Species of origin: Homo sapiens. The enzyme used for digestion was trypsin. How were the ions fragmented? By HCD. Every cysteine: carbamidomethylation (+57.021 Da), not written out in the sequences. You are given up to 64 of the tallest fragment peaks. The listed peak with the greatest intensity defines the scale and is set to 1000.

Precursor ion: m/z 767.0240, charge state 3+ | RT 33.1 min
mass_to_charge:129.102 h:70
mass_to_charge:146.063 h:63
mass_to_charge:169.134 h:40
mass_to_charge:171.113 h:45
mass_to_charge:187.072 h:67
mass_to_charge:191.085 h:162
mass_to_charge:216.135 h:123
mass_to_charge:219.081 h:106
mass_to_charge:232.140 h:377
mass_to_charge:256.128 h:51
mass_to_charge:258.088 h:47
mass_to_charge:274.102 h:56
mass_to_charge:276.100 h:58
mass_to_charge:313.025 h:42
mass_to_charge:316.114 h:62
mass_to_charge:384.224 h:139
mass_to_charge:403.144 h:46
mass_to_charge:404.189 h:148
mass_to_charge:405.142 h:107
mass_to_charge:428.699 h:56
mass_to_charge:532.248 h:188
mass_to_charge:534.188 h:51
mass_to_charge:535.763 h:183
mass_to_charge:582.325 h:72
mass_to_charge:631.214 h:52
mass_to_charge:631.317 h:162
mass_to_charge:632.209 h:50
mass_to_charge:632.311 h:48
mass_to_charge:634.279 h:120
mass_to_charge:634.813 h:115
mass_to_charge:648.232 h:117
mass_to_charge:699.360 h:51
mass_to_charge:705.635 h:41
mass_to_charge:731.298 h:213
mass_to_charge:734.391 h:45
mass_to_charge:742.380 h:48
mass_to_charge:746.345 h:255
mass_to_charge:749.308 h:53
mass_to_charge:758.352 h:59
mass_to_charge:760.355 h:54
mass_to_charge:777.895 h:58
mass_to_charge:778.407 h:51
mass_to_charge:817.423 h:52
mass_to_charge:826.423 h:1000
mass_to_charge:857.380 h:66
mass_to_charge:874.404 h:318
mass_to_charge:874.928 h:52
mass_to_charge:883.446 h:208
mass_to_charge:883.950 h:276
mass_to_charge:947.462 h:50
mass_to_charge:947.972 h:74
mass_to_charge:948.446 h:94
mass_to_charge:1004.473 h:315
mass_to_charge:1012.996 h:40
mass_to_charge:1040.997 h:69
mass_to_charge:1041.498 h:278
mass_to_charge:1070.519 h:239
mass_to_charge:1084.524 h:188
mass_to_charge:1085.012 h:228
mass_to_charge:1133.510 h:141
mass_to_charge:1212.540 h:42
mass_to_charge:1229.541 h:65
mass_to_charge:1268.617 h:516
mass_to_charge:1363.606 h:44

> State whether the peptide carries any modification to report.
No, there is none to report.

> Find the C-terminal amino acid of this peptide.
R (arginine).

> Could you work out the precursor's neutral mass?
Computed: 2298.050 Da. Method: (m/z − 1.00728) × 3.

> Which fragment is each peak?
232.140 y2 | 404.189 y4 | 532.248 y5 | 631.317 y6 | 746.345 y7 | 874.404 y8 | 1070.519 y10 | 535.763 y10^2+ | 1268.617 y12 | 634.813 y12^2+ | 742.380 y14^2+ | 777.895 y15^2+ | 826.423 y16^2+ | 883.446 y17^2+ | 947.972 y18^2+ | 1040.997 y20^2+ | 1084.524 y21^2+ | 219.081 b2 | 276.100 b3 | 405.142 b4 | 534.188 b5 | 648.232 b6 | 1229.541 b12 | 948.446 b18^2+ | 857.380 y8-NH3 | 428.699 y8-H2O^2+ | 817.423 y16-H2O^2+ | 874.928 y17-NH3^2+ | 258.088 b3-H2O | 631.214 b6-NH3 | 1212.540 b12-NH3 | 191.085 a2 | 187.072 int. GE | 216.135 int. SK | 256.128 int. PAS | 274.102 int. SGE | 316.114 int. GEE | 384.224 int. PASK | 403.144 int. SGEE | 582.325 int. PASKPT | 883.950 y17^2+ isotope

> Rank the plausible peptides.
MSGEENPASKPTPVQDVQGDGR
Assignment confidence: secure, 99%
Other contenders: -